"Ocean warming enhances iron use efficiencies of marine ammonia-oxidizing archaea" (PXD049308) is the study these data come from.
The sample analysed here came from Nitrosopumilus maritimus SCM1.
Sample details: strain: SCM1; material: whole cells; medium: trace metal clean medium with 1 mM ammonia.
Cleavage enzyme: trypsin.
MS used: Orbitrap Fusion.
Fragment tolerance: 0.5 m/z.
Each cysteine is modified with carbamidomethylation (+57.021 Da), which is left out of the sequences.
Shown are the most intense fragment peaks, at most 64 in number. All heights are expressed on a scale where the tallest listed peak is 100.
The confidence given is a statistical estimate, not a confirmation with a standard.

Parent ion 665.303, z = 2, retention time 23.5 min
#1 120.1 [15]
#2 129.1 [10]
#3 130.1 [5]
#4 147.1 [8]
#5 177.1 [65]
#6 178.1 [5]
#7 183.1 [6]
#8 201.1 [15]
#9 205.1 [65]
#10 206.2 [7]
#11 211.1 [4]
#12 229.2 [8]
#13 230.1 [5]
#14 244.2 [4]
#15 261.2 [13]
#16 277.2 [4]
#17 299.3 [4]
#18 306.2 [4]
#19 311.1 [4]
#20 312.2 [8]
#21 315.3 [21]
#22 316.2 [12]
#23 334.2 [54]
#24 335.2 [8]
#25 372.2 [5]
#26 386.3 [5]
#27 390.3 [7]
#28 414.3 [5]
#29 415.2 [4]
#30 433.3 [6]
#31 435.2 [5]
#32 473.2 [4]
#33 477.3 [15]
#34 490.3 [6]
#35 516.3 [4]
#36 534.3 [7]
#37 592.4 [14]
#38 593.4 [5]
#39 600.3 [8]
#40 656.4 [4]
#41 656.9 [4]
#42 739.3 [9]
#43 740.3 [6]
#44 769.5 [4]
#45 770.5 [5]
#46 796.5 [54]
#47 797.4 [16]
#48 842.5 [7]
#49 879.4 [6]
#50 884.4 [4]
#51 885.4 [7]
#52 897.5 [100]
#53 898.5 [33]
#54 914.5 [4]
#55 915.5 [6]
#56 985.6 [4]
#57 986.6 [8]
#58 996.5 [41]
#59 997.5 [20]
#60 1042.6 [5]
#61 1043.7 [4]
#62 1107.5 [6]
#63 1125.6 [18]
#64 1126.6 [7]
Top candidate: GFEVTGFDSENK (99%)
Modifications: none
Chemical formula: C58H84N14O22
Calculated mass: 1328.5885 Da
Bonds covered: 10 of 11
Protein match: Prephenate dehydrogenase (Nmar_0545, A9A228)
Position in protein: 25-36
Taxon: Nitrosopumilus maritimus
Ion assignments:
ion	m/z
y8	897.5
a2	177.1
b2	205.1
b3	334.2
y7	796.5
y9	996.5
y8 isotope	898.5
y9 isotope	997.5
y10	1125.6
y7 isotope	797.4
y4	477.3
Imm-F	120.1
y5	592.4
y2	261.2
y1-H2O	129.1
y6	739.3
y1	147.1
y10 isotope	1126.6
y3	390.3
b5	534.3
y8-H2O	879.4
b4	433.3
y10-H2O	1107.5
y5 isotope	593.4
y3-H2O	372.2
y2-NH3	244.2
a3	306.2
precursor-H2O^2+	656.4
b5-H2O	516.3